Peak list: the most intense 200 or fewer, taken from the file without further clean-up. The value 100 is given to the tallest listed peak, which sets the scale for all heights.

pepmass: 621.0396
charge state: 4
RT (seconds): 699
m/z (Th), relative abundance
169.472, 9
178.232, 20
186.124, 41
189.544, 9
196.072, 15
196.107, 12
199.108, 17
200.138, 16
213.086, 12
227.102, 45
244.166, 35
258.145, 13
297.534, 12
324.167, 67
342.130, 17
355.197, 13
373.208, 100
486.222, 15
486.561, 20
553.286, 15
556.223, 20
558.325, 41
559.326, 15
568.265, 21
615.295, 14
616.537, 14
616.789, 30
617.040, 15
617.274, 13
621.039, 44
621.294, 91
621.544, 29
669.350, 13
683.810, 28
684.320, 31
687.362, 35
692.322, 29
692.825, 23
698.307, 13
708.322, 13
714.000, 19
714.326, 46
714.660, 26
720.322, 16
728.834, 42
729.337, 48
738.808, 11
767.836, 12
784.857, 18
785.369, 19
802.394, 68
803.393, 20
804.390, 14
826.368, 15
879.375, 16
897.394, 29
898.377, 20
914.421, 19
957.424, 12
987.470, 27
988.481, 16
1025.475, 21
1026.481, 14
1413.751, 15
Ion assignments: y3 +PEK = 373.208, y5 +GK = 558.325, y6 +E = 687.362, y7 +D = 802.394, y9 +GQ = 987.470, y13++ = 728.834, y13+++ = 486.222, y17++ = 957.424, y19+++ +PE = 714.000, b5 = 568.265, b7 +EE = 826.368, b8 +A = 897.394, b9 +K = 1025.475, b12++ +PDE = 683.810, y2-H2O = 258.145, y3-H2O = 355.197, y6-H2O = 669.350, y7-NH3 = 785.369, y13-NH3++ = 720.322, b2-H2O = 196.072, b3-H2O = 324.167, b8-H2O = 879.375, b14-NH3++ = 767.836, precursor-H2O++++ = 616.537, precursor-NH3++++ = 616.789, precursor++++ = 621.039, int. GK = 186.124, int. PE-CO = 199.108, int. AK = 200.138, int. PD = 213.086, int. PE = 227.102, int. PDE = 342.130, int. PEEEA = 556.223, int. PEEEAK = 684.320, y13+++ isotope = 486.561, y5 isotope = 559.326, precursor-NH3++++ isotope = 617.040, precursor++++ isotope = 621.294, precursor++++ 2nd isotope = 621.544, y13++ isotope = 729.337, y7 isotope = 803.393, y7 2nd isotope = 804.390, y9 isotope = 988.481, b9 isotope = 1026.481
Proposed sequence: [Formyl]-QGKPEEEAKPDEQGQDEGKPEK
Match probability: 0.90
Elemental formula: C102H161N29O43
Share of listed intensity explained: 77%
Bond coverage: 11 of 21

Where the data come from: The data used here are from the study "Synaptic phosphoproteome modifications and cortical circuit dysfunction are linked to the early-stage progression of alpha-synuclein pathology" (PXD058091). The sample comes from Mus musculus. Recorded for this sample: strain: C57; material: sensorimotor cortex homogenate; treatment: alpha-synuclein preformed fibrils; time: 3 months post-injection; extract: phosphopeptide enrichment (PolyMAC). Digestion was done with trypsin. Instrument = Orbitrap Fusion Lumos; fragmentation = HCD.